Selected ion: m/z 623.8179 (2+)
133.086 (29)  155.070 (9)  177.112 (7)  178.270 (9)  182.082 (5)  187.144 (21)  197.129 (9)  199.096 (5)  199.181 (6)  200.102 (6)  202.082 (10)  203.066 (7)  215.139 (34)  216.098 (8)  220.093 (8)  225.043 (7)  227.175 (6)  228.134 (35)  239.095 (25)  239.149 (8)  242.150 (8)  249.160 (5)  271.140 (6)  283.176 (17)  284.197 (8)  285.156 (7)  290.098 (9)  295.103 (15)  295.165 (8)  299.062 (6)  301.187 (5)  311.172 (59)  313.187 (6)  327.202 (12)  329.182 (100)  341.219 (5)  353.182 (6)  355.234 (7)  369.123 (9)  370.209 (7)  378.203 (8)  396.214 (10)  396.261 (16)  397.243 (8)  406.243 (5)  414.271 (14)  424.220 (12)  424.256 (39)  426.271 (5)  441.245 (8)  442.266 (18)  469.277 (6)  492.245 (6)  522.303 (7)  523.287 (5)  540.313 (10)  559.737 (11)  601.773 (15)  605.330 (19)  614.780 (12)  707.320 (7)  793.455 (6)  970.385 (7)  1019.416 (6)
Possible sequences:
1. QAAVAVLGTESNS [90%]
PTMs: none
Chemical formula: C51H87N15O21
Monoisotopic mass: 1245.6201 Da
Mass error: +0.9 ppm
Intensity explained: 14%
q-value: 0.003
Precursor neutral mass: 1245.621 Da
Peak labels:
- b2, 200.102
- y2-H2O, 202.082
- y2-NH3, 203.066
- y2, 220.093
- b3, 271.140
- y3-NH3, 290.098
- b4-NH3, 353.182
- b4, 370.209
- b5-NH3, 424.220
- b5, 441.245
- b6-H2O, 522.303
- b6-NH3, 523.287
- b6, 540.313
- y7, 707.320
- b9-H2O, 793.455

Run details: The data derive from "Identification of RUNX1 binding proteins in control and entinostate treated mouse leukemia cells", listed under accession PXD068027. Species sampled: Mus musculus. Conditions of this sample: strain: CM+ leukemia cells (Cbfb+/56M, Mx1-Cre+), mixed C57BL/6;129S background; material: leukemia cells, nuclear lysate; health: acute myeloid leukemia; treatment: entinostat; time: 24 h; extract: anti-RUNX1 immunoprecipitation. Digestion of the proteins employed trypsin. Mass spectrometer: Orbitrap Fusion Lumos. Fragmentation method: HCD.